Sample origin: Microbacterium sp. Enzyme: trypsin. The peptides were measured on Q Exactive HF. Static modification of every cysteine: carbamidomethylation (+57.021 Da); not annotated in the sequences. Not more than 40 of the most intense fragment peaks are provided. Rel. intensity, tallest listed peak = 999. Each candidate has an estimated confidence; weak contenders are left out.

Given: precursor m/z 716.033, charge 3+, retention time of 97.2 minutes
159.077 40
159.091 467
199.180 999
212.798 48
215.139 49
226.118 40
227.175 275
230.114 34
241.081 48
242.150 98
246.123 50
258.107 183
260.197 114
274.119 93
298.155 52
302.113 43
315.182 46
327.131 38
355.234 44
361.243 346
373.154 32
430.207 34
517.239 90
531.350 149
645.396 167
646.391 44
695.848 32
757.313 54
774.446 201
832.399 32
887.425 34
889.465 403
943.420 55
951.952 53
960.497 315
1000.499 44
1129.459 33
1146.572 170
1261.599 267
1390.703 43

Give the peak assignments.
a2: 199.18
Imm-W: 159.09
y8: 889.47
y3: 361.24
y9: 960.50
b2: 227.18
y11: 1261.60
y7: 774.45
internal QE: 258.11
y10: 1146.57
y6: 645.40
y5: 531.35
y2: 260.20
internal LQ: 242.15
internal SW: 274.12
internal SWKD: 517.24
y16-NH3++: 951.95
internal SW-CO: 246.12
internal IT: 215.14
internal WK: 315.18
b8: 1000.50
b3: 355.23
internal DW: 302.11
internal WKD: 430.21
y15-H2O++: 887.43
internal QE-CO: 230.11

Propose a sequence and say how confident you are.
LLQESWKDWADENGITIK (prob. 99%)

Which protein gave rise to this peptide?
Extracellular solute-binding protein (PWF71_13310, A0AAJ5V9D1, Microbacterium maritypicum), residues 58 to 75 (other genes whose proteins hold it: 1).

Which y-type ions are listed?
y2, y3, y5, y6, y7, y8, y9, y10 and y11.

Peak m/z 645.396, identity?
The ion at m/z 645.396 is y6, corresponding to the last 6 residues (NGITIK), charge 1+.

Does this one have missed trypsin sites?
1, C-terminal to K7.